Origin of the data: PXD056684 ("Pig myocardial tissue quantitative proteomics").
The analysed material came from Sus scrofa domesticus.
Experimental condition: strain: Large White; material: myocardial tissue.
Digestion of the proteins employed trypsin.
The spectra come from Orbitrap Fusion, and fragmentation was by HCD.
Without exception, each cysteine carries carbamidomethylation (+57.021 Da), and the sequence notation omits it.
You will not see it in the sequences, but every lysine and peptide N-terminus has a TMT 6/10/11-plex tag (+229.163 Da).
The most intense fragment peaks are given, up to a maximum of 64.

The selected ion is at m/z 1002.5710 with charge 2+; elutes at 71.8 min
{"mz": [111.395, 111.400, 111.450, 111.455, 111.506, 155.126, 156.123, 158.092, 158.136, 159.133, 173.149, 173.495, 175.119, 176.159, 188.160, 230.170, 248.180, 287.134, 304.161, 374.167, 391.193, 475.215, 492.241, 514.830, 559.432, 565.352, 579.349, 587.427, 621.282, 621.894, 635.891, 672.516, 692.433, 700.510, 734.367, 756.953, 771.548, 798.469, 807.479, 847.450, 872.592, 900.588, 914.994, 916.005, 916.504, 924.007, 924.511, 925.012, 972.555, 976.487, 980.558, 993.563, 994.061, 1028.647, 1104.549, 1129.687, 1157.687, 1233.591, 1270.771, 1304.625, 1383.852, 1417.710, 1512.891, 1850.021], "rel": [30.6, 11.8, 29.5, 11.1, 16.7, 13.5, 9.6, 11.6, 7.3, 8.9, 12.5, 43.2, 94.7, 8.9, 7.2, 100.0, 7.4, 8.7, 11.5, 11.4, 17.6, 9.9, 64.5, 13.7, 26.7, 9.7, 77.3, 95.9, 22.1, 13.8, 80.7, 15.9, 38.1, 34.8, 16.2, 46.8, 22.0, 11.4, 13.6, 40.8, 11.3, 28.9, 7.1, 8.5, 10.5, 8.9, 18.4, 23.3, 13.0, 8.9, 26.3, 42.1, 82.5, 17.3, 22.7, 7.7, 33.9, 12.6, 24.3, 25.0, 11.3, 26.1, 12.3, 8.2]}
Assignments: y_1 +R = 175.12; y_2 +E = 304.16; y_3 +S = 391.19; y_4 +T = 492.24; y_5 +E = 621.28; y_6 +I = 734.37; y_7 +L = 847.45; y_8 +E = 976.49; y_9 +Q = 1104.55; y_10 +E = 1233.59; y_11 +A = 1304.63; y_12 +L = 1417.71; b_1 +K = 587.43; b_2 +L = 700.51; b_3 +A = 771.55; b_4 +E = 900.59; b_5 +Q = 1028.65; b_6 +E = 1157.69; b_6++ = 579.35; b_7 +L = 1270.77; b_7++ = 635.89; b_8 +I = 1383.85; b_8++ = 692.43; b_9 +E = 1512.89; b_9++ = 756.95; b_10++ +T = 807.48; y_1-NH3 = 158.09; y_2-NH3 = 287.13; y_3-NH3 = 374.17; y_4-NH3 = 475.22; b_10-H2O++ = 798.47; a_1 = 559.43; a_2 = 672.52; a_4 = 872.59; p-H2O++ = 993.56; p-NH3++ = 994.06; tag ion = 230.17
Top candidate: KLAEQELIETSER
P(correct): 99%
Mods: only the fixed ones | Formula: C81[13C]8H152N20[15N]2O29 | Monoisotopic mass: 2003.1305 Da | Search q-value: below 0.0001